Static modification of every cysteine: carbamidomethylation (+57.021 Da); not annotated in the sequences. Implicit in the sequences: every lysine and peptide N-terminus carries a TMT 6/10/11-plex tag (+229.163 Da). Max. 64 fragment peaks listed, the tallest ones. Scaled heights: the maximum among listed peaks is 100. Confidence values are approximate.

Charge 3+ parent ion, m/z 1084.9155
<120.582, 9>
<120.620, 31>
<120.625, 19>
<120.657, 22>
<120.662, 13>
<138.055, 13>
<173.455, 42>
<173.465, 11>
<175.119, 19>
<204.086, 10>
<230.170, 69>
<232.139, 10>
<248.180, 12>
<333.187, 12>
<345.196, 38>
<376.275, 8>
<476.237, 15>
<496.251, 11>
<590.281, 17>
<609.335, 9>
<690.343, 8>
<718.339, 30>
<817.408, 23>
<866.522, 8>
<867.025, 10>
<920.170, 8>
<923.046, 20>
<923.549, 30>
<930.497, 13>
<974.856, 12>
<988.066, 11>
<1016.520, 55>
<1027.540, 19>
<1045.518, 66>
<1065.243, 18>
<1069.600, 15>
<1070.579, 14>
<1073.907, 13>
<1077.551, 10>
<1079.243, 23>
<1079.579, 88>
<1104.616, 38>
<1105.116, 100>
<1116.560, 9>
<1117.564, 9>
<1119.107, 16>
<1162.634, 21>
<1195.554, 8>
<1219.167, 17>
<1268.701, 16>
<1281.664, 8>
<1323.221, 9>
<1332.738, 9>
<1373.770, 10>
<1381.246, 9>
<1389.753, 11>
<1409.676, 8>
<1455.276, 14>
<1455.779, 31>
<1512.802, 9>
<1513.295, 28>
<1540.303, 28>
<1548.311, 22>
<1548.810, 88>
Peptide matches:
1. DMNQVLDAYENKKPFYLYTGR [99%]
Formula: C140[13C]12H233N32[15N]3O41S | Precursor mass error: -0.3 ppm | Cleavages seen: 16 of 20 | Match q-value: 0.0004 | From protein: Tryptophan--tRNA ligase, cytoplasmic (WARS1, P23381) | Species: Homo sapiens | Stretches of unproven order: Y9-E10, N11-K12, P14-Y16
Fragment ions:
<120.582, 9> "unknown"
<120.620, 31> "unknown"
<120.625, 19> "unknown"
<120.657, 22> "unknown"
<120.662, 13> "unknown"
<138.055, 13> "unknown"
<173.455, 42> "unknown"
<173.465, 11> "unknown"
<175.119, 19> "y1"
<204.086, 10> "unknown"
<230.170, 69> "intact tag"
<232.139, 10> "y2"
<248.180, 12> "unknown"
<333.187, 12> "y3"
<345.196, 38> "b1"
<376.275, 8> "unknown"
<476.237, 15> "b2"
<496.251, 11> "y4"
<590.281, 17> "b3"
<609.335, 9> "y5"
<690.343, 8> "a4"
<718.339, 30> "b4"
<817.408, 23> "b5"
<866.522, 8> "unknown"
<867.025, 10> "unknown"
<920.170, 8> "unknown"
<923.046, 20> "y11^2+"
<923.549, 30> "y11^2+ iso1"
<930.497, 13> "b6"
<974.856, 12> "unknown"
<988.066, 11> "unknown"
<1016.520, 55> "y8"
<1027.540, 19> "unknown"
<1045.518, 66> "b7"
<1065.243, 18> "unknown"
<1069.600, 15> "unknown"
<1070.579, 14> "unknown"
<1073.907, 13> "unknown"
<1077.551, 10> "unknown"
<1079.243, 23> "precursor-NH3^3+"
<1079.579, 88> "unknown"
<1104.616, 38> "y14^2+"
<1105.116, 100> "unknown"
<1116.560, 9> "b8"
<1117.564, 9> "b8 iso1"
<1119.107, 16> "b13^2+"
<1162.634, 21> "unknown"
<1195.554, 8> "unknown"
<1219.167, 17> "unknown"
<1268.701, 16> "unknown"
<1281.664, 8> "unknown"
<1323.221, 9> "y18-H2O^2+"
<1332.738, 9> "unknown"
<1373.770, 10> "y9"
<1381.246, 9> "unknown"
<1389.753, 11> "unknown"
<1409.676, 8> "unknown"
<1455.276, 14> "unknown"
<1455.779, 31> "unknown"
<1512.802, 9> "unknown"
<1513.295, 28> "unknown"
<1540.303, 28> "unknown"
<1548.311, 22> "unknown"
<1548.810, 88> "unknown"

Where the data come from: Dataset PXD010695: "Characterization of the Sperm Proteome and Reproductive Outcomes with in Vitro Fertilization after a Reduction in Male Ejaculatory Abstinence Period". The biological material was derived from Homo sapiens. Experimental condition: material: sperm from semen; clinical group: normal. Digest: trypsin. Recorded with HCD fragmentation (instrument: Orbitrap Fusion).